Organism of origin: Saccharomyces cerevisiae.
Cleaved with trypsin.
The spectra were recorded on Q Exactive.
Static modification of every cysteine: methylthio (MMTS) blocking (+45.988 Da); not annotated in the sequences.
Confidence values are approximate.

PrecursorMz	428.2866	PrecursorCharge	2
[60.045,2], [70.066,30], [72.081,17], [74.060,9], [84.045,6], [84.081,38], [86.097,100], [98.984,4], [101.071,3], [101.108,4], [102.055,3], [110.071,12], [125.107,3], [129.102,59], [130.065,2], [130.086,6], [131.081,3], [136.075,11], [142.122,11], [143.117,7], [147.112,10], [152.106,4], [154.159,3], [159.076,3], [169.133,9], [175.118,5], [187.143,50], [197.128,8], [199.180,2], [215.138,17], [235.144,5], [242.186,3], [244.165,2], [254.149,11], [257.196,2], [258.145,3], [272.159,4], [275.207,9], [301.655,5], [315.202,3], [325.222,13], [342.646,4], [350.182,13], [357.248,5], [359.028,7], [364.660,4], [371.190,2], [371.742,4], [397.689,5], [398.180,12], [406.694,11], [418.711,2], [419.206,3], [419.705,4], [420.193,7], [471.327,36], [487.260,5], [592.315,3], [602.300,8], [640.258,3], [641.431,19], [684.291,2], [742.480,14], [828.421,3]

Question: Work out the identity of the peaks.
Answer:
70.07 immonium P
72.08 immonium V
74.06 immonium T
84.08 immonium K-NH3
86.10 immonium L/I
101.11 immonium K
129.10 y1-H2O
130.09 y1-NH3
131.08 int TG-CO
147.11 y1
159.08 int TG
187.14 a2
197.13 b2-H2O
215.14 b2
244.17 a3
254.15 b3-H2O
257.20 y2-H2O
272.16 b3
275.21 y2
325.22 int PVK
357.25 y3-NH3
371.74 y7²⁺
471.33 y4
641.43 y6
742.48 y7

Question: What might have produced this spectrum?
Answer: LTGIPVKK
Conf.: 99%

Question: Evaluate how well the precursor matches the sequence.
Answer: A theoretical m/z of 428.2867 puts the error at -0.3 ppm.